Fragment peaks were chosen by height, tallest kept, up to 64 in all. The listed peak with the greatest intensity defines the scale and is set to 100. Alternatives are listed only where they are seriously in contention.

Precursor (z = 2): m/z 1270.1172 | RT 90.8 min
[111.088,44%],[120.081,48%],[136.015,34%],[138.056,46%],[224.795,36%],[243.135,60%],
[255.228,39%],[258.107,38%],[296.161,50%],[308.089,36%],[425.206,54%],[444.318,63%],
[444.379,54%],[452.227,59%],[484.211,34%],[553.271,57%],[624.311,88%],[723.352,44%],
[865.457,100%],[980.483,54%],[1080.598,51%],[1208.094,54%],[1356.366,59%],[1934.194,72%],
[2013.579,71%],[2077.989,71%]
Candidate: [Gln->pyro-Glu]-QALEQLGFTSMEQLDGAIATGYGR
Est. probability: 90%
Chemical formula: C110H171N29O38S | Bonds covered: 6 of 23 | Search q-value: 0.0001 | Source protein: ATPase BadF/BadG/BcrA/BcrD type domain-containing protein (HMPREF9195_01435, A0AA87TER3) | Location: 47-70 | Measured neutral mass: 2538.220 Da | Order not shown by the fragments: Q1-L3, Q5-L14, G16-I18, A19-T20, G21-R24
Marked peaks:
[111.088,44%] <?>,[120.081,48%] <imm. F>,[136.015,34%] <?>,[138.056,46%] <?>,[224.795,36%] <?>,[243.135,60%] <?>,
[255.228,39%] <?>,[258.107,38%] <?>,[296.161,50%] <b3>,[308.089,36%] <?>,[425.206,54%] <b4>,[444.318,63%] <?>,
[444.379,54%] <?>,[452.227,59%] <y4>,[484.211,34%] <?>,[553.271,57%] <?>,[624.311,88%] <y6>,[723.352,44%] <?>,
[865.457,100%] <y9>,[980.483,54%] <y10>,[1080.598,51%] <?>,[1208.094,54%] <?>,[1356.366,59%] <?>,[1934.194,72%] <?>,
[2013.579,71%] <?>,[2077.989,71%] <?>

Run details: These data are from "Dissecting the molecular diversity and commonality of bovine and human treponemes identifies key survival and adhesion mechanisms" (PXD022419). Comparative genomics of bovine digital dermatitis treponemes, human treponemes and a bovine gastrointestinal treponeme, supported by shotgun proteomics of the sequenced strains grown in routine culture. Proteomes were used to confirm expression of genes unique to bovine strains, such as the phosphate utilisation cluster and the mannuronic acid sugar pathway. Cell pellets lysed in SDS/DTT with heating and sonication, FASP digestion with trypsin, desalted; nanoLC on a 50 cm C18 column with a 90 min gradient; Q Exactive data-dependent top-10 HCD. The sample: material: cell pellet. Peptides were generated by digestion with trypsin. Tandem mass spectra were obtained on Q Exactive.